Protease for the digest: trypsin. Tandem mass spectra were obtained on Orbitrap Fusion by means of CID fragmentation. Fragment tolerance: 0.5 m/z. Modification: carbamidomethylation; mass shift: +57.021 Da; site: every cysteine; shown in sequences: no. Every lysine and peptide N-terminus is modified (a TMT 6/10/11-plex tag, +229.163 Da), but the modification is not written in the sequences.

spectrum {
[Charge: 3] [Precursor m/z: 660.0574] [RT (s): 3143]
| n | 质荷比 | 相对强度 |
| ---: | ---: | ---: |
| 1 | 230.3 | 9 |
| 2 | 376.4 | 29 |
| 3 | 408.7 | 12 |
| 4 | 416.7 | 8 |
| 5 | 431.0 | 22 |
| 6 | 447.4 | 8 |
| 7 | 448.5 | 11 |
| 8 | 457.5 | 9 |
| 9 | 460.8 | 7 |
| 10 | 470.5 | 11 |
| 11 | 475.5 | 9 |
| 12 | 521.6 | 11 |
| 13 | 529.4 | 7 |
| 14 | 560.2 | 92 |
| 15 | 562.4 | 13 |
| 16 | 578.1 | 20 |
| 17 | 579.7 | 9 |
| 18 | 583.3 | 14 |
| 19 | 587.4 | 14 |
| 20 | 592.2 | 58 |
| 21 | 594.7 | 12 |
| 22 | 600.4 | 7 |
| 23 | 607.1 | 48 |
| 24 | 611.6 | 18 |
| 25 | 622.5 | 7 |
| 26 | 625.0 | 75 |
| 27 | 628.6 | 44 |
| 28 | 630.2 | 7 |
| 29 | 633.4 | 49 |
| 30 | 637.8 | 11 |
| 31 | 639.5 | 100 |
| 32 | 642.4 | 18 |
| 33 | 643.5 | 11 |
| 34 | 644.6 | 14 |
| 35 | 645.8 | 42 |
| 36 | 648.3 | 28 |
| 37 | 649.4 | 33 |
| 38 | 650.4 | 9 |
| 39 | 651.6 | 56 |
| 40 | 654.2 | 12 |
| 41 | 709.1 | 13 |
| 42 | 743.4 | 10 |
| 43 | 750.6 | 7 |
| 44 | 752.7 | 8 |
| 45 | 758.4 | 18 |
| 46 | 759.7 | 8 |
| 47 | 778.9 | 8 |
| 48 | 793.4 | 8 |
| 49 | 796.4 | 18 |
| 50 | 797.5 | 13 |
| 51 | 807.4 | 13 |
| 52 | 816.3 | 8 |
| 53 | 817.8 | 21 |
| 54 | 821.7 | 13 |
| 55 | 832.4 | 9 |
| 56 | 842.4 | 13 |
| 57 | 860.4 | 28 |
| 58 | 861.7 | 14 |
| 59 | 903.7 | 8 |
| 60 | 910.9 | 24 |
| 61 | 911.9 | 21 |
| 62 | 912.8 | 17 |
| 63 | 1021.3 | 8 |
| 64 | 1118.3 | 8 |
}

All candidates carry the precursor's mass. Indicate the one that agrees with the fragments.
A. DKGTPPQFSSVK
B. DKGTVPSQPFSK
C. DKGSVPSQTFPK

Answer: A, DKGTPPQFSSVK.

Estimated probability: 99%
Assignments: y1 (376.4); y2 (475.5); y3 (562.4); y4 (649.4); y5 (796.4); y7 (1021.3); y8++ (560.2); y11++ (817.8); b3 (759.7); b4 (860.4); b4++ (431.0); b7++ (592.2); b9++ (709.1); b10++ (752.7); b10-H2O++ (743.4); precursor-H2O+++ (654.2); y4 13C (650.4)